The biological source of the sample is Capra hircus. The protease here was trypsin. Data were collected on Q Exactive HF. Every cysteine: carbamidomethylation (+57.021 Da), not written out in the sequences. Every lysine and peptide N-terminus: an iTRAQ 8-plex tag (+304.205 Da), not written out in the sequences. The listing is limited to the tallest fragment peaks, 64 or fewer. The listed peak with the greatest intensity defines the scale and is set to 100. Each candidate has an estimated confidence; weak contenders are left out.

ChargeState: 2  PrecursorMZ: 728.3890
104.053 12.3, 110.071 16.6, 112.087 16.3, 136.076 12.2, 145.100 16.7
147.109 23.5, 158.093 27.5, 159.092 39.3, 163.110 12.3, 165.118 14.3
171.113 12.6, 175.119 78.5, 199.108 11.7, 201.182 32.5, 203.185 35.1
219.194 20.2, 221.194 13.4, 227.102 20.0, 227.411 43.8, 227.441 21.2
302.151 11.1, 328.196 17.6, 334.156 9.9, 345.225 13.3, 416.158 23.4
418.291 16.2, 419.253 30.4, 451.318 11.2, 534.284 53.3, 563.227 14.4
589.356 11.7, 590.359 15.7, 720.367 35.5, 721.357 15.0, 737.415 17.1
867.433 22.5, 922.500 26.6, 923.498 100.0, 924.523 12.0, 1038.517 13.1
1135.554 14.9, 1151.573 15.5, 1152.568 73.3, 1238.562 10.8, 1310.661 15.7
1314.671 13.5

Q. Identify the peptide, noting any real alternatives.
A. NDWFMLGLR
Reliability: firm

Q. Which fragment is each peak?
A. y1 at 175.119, y3 at 345.225, y5 at 589.356, y7 at 922.500, b1 at 419.253, b2 at 534.284, b3 at 720.367, b4 at 867.433, y1-NH3 at 158.093, y3-NH3 at 328.196, imm. M at 104.053, imm. R-NH3 at 112.087, imm. W at 159.092

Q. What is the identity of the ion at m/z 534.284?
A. m/z 534.284 corresponds to b2, i.e. the first 2 residues (ND), charge 1+.